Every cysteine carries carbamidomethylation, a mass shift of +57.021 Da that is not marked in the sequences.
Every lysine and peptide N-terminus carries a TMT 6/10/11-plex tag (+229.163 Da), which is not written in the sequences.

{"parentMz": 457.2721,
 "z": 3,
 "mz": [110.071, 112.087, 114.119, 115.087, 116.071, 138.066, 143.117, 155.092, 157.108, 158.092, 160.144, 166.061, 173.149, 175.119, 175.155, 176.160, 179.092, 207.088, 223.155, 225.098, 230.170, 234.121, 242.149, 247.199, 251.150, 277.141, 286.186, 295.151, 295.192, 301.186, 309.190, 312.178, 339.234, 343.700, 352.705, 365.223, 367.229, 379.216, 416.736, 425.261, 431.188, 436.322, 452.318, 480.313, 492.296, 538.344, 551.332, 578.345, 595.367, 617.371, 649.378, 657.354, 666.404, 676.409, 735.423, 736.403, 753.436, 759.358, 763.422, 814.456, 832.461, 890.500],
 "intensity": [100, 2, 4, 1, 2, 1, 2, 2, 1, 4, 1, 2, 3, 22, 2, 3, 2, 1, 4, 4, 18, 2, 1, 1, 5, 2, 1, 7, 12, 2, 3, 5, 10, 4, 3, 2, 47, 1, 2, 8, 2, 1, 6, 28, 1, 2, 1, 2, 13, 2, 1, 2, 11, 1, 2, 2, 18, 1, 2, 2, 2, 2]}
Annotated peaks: 175.119: y1, 312.178: y2, 425.261: y3, 538.344: y4, 595.367: y5, 666.404: y6, 753.436: y7, 890.500: y8, 367.229: b1, 480.313: b2, 617.371: b3, 309.190: b3++, 352.705: b4++, 832.461: b6, 416.736: b6++, 157.108: y1-H2O, 158.092: y1-NH3, 295.151: y2-NH3, 578.345: y5-NH3, 649.378: y6-NH3, 735.423: y7-H2O, 736.403: y7-NH3, 343.700: b4-H2O++, 379.216: b5-H2O++, 814.456: b6-H2O, 339.234: a1, 452.318: a2, 207.088: int. HS-H2O, 223.155: int. LH-CO, 225.098: int. HS, 242.149: int. AGI, 251.150: int. LH, 110.071: immonium H, 112.087: immonium R-NH3, 230.170: cleaved tag
Top hit: HLHSAGIIHR, confident, 99%
Modifications: only the fixed ones | Elemental formula: C58[13C]4H101N20[15N]O14 | Calculated monoisotopic mass: 1368.7941 Da | Precursor error: +0.2 ppm | Bond coverage: 9 of 9 | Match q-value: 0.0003 | Neutral mass: 1368.794 Da

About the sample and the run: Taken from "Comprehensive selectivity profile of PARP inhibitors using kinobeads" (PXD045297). In terms of species, the sample is from Homo sapiens. Sample details: material: lysate mix of HEK293, K-562, HepG2 cells and placenta; method: kinobeads pull-down, TMT labelled. The digesting enzyme was trypsin.